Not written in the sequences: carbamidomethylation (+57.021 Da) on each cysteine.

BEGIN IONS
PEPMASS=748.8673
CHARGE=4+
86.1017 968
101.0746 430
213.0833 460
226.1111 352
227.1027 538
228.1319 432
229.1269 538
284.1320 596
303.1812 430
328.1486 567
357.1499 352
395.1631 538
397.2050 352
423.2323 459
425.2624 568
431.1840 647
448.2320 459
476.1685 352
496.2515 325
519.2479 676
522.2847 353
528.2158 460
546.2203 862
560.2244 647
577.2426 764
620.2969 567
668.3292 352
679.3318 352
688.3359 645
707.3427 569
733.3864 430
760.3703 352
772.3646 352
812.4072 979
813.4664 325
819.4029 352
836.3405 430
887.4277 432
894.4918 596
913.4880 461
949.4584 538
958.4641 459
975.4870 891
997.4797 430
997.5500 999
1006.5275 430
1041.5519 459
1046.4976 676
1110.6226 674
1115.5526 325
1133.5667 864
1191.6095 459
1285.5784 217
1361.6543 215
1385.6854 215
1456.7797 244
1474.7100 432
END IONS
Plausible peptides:
- YMNPAIVAPDAFDIIDLSAGGQLTTDQR [strong]
Modified residues: none
Elemental formula: C131H206N34O44S
Calculated mass: 2991.4648 Da
Bond coverage: 8 of 27
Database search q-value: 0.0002
Protein match: Ras GTPase-activating-like protein IQGAP1 (IQGAP1, P46940)
Protein's organism: Homo sapiens
Residues whose order the peaks leave open: Y1-A5, I6-I15, D16-L17, S18-A19, G20-Q22, T25-D26, Q27-R28
Assignments: y2 at 303.1812, y4 at 519.2479, int(PDAFD) at 546.2203, b5-17 at 560.2244, b5 at 577.2426, y5 at 620.2969, y6 at 733.3864, b7-17 at 772.3646, y9-17 at 958.4641, y9 at 975.4870, y11-18 at 1115.5526, y11 at 1133.5667, y13 at 1361.6543

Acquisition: Sample source (organism): Homo sapiens. Sample details: strain: 201B7 induced pluripotent stem cell line (passage 32); material: cell lysate tryptic digest. Digestion protease: trypsin. These spectra were measured on TripleTOF 5600.